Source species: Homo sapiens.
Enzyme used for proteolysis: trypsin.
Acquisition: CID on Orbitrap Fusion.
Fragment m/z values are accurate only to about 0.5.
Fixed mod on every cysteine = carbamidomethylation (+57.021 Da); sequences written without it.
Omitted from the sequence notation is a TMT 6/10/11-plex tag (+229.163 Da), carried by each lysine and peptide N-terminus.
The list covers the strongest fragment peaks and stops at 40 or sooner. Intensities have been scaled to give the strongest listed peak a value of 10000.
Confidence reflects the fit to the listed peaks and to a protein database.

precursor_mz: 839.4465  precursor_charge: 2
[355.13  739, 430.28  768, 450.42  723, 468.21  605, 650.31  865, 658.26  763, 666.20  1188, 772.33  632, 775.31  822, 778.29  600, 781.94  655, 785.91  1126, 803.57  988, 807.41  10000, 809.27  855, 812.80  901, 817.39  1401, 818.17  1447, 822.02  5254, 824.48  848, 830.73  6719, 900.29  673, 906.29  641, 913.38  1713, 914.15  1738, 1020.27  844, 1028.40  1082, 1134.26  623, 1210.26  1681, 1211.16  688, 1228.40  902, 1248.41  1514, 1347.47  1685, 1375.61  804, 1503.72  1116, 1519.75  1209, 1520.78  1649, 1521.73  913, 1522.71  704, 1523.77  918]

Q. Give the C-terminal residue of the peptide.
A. Arginine (R).

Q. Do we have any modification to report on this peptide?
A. No modification to report.

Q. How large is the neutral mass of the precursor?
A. Computed: 1676.878 Da. Method: (m/z − 1.00728) × 2.

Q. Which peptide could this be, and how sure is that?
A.
1. TVNNNQQSLFQR (firm)

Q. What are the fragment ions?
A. parent-H2O^2 (830.73) | y11 (1347.47) | y10 (1248.41) | b11 (1503.72) | b7 (1028.40) | b9 (1228.40) | y5 (650.31) | y8 (1020.27) | b10 (1375.61) | b2 (430.28) | b4 (658.26) | b6 (900.29) | y7 (906.29) | b5 (772.33) | y9 (1134.26) | y6 (778.29)

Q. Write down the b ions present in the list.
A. b2, b4, b5, b6, b7, b9, b10 and b11.